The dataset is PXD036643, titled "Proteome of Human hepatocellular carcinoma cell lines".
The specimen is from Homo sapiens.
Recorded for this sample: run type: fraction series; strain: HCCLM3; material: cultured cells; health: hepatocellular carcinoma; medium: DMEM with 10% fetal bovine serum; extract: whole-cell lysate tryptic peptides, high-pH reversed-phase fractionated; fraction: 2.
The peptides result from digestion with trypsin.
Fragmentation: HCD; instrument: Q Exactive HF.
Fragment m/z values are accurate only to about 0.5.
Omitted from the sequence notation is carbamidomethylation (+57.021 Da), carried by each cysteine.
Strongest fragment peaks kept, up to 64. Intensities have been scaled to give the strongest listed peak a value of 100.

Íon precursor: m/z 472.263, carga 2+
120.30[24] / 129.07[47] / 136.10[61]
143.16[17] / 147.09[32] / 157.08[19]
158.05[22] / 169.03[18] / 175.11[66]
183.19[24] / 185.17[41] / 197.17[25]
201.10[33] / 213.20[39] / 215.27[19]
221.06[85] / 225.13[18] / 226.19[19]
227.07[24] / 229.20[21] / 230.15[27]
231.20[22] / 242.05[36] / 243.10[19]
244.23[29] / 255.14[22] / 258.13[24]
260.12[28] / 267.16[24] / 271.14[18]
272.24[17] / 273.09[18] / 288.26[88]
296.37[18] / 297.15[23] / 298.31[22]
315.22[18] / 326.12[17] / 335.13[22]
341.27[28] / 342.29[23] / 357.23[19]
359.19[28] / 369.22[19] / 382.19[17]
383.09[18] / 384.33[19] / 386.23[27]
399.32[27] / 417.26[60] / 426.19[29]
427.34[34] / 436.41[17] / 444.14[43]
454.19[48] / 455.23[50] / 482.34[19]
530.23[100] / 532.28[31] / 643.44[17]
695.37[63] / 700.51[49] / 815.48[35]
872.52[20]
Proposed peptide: KDDAKAAPK
Match probability: 0.50
Other possibilities: KEKENAPK (prob. 0.45)
More than one sequence is compatible with the scan.
Observed mass: 942.511 Da
Marked peaks under the best match:
* 129.07 = y1-H2O
* 147.09 = y1
* 226.19 = b2-H2O or y2-H2O
* 227.07 = b2-NH3
* 244.23 = y2 or b2
* 315.22 = y3
* 341.27 = b3-H2O
* 359.19 = b3
* 369.22 = y4-NH3
* 386.23 = y4
* 700.51 = y7
* 815.48 = y8